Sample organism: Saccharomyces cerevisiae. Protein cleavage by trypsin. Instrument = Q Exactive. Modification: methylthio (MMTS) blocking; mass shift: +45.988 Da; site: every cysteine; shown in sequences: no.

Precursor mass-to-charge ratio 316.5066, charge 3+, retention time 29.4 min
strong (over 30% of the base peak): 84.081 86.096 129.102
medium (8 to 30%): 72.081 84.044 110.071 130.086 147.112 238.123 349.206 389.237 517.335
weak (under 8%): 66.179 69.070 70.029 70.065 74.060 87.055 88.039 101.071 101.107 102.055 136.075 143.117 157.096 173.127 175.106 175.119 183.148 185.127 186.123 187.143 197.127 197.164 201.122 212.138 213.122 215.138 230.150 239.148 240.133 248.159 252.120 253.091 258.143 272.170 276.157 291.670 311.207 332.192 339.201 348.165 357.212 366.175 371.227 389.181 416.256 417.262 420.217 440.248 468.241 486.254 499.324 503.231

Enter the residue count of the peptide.
8 residues long.

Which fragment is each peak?
86.10 [imm. L/I], 84.08 [imm. K-NH3], 129.10 [y1-H2O], 147.11 [y1], 110.07 [imm. H], 130.09 [y1-NH3], 84.04 [imm. Q-NH3], 253.09 [b2], 74.06 [y1++], 503.23 [b4], 258.14 [y2-NH3], 366.18 [b3], 332.19 [y3], 252.12 [b4++], 348.17 [b3-H2O], 101.07 [imm. Q], 88.04 [imm. D], 101.11 [imm. K], 291.67 [y5++]

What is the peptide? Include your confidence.
HDLHLGQK, probability 98%

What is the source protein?
Transposon Ty1-BR Gag-Pol polyprotein (TY1B-BR, Q12193), residues 431 to 438 (shared; other genes: 14).

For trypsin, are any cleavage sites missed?
Missed sites: 0.